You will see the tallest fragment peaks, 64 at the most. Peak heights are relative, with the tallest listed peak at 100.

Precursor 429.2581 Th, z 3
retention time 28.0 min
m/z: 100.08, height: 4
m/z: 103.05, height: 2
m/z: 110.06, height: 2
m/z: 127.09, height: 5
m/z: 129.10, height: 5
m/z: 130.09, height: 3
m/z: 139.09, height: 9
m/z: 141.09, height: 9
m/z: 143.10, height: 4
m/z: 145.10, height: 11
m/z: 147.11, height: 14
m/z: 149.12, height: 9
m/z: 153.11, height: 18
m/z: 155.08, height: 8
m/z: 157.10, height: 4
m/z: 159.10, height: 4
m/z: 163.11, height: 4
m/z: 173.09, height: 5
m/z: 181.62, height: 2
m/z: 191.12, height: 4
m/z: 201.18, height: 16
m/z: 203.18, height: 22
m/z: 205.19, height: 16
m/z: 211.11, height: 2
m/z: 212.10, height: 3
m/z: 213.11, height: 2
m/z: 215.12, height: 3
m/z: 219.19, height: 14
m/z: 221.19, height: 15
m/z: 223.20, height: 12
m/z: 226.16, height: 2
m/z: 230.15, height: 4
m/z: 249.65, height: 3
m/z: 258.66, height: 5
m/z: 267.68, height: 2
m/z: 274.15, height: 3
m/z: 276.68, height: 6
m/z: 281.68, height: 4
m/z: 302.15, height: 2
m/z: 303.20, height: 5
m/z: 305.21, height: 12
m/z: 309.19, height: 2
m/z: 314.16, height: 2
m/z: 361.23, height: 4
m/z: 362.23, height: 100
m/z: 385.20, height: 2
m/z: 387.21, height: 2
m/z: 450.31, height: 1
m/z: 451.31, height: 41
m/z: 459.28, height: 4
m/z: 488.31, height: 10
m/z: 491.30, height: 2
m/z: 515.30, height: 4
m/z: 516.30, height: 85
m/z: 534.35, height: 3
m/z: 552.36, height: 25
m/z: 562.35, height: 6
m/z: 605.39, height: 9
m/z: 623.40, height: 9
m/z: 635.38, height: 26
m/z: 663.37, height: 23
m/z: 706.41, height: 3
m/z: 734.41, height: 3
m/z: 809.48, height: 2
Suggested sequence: (itraq8)-GPGFATK(itraq8)
Chance of being right: 0.99
PTMs: an iTRAQ 8-plex tag on the N-terminus and an iTRAQ 8-plex tag on K7; Chemical formula: C45[13C]14H96N14[15N]2O15; Calculated monoisotopic mass: 1284.7651 Da; Mass error: -9.8 ppm; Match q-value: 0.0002; Measured neutral mass: 1284.752 Da; Residues the ladder does not order: none
Labelled peaks: {"y1": 451.31, "y1++": 226.16, "y2": 552.36, "y2++": 276.68, "y3": 623.40, "b1": 362.23, "b2": 459.28, "b3": 516.30, "b4": 663.37, "b5": 734.41, "y2-H2O": 534.35, "y2-H2O++": 267.68, "y3-H2O": 605.39, "y3-H2O++": 303.20, "y5-H2O": 809.48, "a3": 488.31, "a4": 635.38, "a5": 706.41, "int(PG-CO)": 127.09, "int(PG)": 155.08, "int(AT)": 173.09, "intact tag": 305.21}

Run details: In terms of species, the sample is from Capra hircus. Recorded for this sample: strain: Anhui white goat; material: ovary; itraq mix: prepubertal and pubertal ovaries. Protease for the digest: trypsin. Spectrometer: Q Exactive HF.